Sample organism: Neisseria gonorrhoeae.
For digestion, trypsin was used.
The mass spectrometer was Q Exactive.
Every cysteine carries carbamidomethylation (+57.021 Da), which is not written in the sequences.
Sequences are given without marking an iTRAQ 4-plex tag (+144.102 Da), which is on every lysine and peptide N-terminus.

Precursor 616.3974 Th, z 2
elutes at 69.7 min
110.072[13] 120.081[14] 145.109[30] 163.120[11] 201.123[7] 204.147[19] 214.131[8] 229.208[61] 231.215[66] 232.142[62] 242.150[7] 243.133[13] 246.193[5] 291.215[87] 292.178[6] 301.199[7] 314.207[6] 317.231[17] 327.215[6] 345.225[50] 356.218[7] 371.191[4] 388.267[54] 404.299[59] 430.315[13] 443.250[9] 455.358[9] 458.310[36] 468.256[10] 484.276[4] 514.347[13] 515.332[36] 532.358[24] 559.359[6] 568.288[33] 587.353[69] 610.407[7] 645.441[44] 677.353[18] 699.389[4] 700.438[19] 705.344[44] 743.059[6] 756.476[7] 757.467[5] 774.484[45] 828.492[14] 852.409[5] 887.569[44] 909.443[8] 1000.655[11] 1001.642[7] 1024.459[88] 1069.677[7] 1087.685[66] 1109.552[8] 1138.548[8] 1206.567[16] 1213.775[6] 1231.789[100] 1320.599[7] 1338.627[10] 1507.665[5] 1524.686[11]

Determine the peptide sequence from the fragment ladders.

The precursor m/z of 616.3974 at charge 2+ translates to a neutral mass of 1230.780 Da.

y ladder (C-terminus first), start = water + proton (19.018):
y1 291.215: +272.197 = K(+144.10)
y2 404.299: +113.084 = L/I
y3 532.358: +128.059 = Q
y4 645.441: +113.083 = L/I
y5 774.484: +129.043 = E
y6 887.569: +113.085 = L/I
y7 1000.655: +113.086 = L/I
MH+ exceeds the last y ion by 231.13, corresponding to S with the terminal +144.10

b series from the N-terminal end, starting value H+ (1.007):
b1 232.142: +231.135 = S with the terminal +144.10
b2 345.225: +113.083 = L/I
b3 458.310: +113.085 = L/I
b4 587.353: +129.043 = E
b5 700.438: +113.085 = L/I
b6 828.492: +128.054 = Q
Difference between MH+ less water and the last b ion: 385.28 = a gap, perhaps K(+144.10) + L/I

The spectrum is assigned to SILEIQLK, calculated mass 1230.779 Da. The ladders do not distinguish L from I.

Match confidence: firm
Peak identities: prec = 1231.789, y1 = 291.215, b4 = 587.353, b1 = 232.142, y2 = 404.299, b2 = 345.225, y5 = 774.484, y4 = 645.441, y6 = 887.569, y3-NH3 = 515.332, b3 = 458.310, whole tag = 145.109, y3 = 532.358, a1 = 204.147, b5 = 700.438, a2 = 317.231, b6 = 828.492, internal LE = 243.133, y3-H2O = 514.347, a3 = 430.315, y7 = 1000.655, internal IQ = 242.150, y5-H2O = 756.476, internal ILE = 356.218, a4 = 559.359, b2-H2O = 327.215, internal EIQ = 371.191, internal LEIQ = 484.276